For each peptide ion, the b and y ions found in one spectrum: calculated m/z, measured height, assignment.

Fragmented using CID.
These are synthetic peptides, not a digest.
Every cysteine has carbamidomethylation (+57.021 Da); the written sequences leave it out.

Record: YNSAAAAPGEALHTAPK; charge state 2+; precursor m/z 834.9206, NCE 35
416.2504 2 y_4
462.2509 2 y_9²⁺
507.2198 2 b_5
553.3093 2 y_5
578.2569 3 b_6
617.3329 1 y_13²⁺
649.2940 7 b_7
652.8515 2 y_14²⁺
666.3933 1 y_6
696.3675 6 y_15²⁺
737.4304 3 y_7
866.4730 1 y_8
923.4945 3 y_9
1003.4479 2 b_11
1020.5472 100 y_10
1091.5844 29 y_11
1116.5320 1 b_12
1162.6215 16 y_12
1233.6586 8 y_13
1253.5909 2 b_13
1354.6385 2 b_14
1425.6757 5 b_15

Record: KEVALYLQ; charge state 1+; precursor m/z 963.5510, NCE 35
357.2133 1 b_3
428.2504 2 b_4
536.3079 1 y_4
541.3344 17 b_5
607.3450 2 y_5
704.3978 47 b_6
706.4134 2 y_6
817.4818 100 b_7
835.4560 3 y_7

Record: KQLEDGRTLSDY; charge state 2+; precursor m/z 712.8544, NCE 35
257.1608 3 b_2
297.1081 3 y_2
370.2449 5 b_3
384.1401 2 y_3
463.7143 2 y_8²⁺
464.7460 3 b_8²⁺
497.2242 2 y_4
499.2875 6 b_4
521.2880 6 b_9²⁺
528.2357 12 y_9²⁺
564.8040 7 b_10²⁺
584.7776 6 y_10²⁺
598.2719 5 y_5
614.3144 49 b_5
622.3175 100 b_11²⁺
648.8069 15 y_11²⁺
671.3359 8 b_6
754.3730 5 y_6
811.3945 68 y_7
827.4370 5 b_7
926.4214 37 y_8
928.4847 4 b_8
1041.5687 1 b_9
1055.4640 20 y_9
1168.5481 38 y_10
1296.6067 19 y_11

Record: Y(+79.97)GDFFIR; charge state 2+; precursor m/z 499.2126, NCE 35
175.1190 47 y_1
288.2030 69 y_2
301.0584 51 b_2
416.0854 19 b_3
435.2714 100 y_3
563.1537 35 b_4
582.3398 53 y_4
697.3668 23 y_5
710.2222 46 b_5
754.3882 6 y_6
823.3062 97 b_6

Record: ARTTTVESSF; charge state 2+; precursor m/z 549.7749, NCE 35
166.0863 31 y_1
228.1455 2 b_2
253.1183 44 y_2
340.1503 38 y_3
380.2034 9 b_7²⁺
423.7194 4 b_8²⁺
430.2408 7 b_4
467.2354 47 b_9²⁺
469.1929 64 y_4
514.2563 7 y_9²⁺
568.2613 11 y_5
630.3569 98 b_6
669.3090 7 y_6
759.3995 100 b_7
846.4316 69 b_8
871.4044 7 y_8
933.4636 89 b_9

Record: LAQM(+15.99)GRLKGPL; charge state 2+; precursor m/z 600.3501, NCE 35
229.1547 17 y_2
286.1761 37 y_3
313.1870 10 b_3
414.2711 27 y_4
444.2602 7 y_8²⁺
457.7657 20 b_8²⁺
460.2224 7 b_4
486.2764 17 b_9²⁺
508.2895 43 y_9²⁺
517.2439 7 b_5
527.3552 13 y_5
534.8028 40 b_10²⁺
543.8080 50 y_10²⁺
673.3450 10 b_6
683.4563 7 y_6
740.4777 33 y_7
786.4291 20 b_7
887.5131 23 y_8
914.5240 100 b_8
971.5455 33 b_9
1015.5717 7 y_9

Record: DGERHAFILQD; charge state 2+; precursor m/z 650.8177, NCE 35
262.1034 8 y_2
375.1874 15 y_3
407.1855 6 b_7²⁺
422.2216 1 y_7²⁺
458.1994 5 b_4
463.7276 21 b_8²⁺
488.2715 4 y_4
500.2722 6 y_8²⁺
520.2696 38 b_9²⁺
564.7935 5 y_9²⁺
584.2989 100 b_10²⁺
593.3042 48 y_10²⁺
595.2583 15 b_5
635.3399 12 y_5
666.2954 11 b_6
706.3770 4 y_6
813.3638 21 b_7
843.4359 4 y_7
926.4479 46 b_8
1039.5320 36 b_9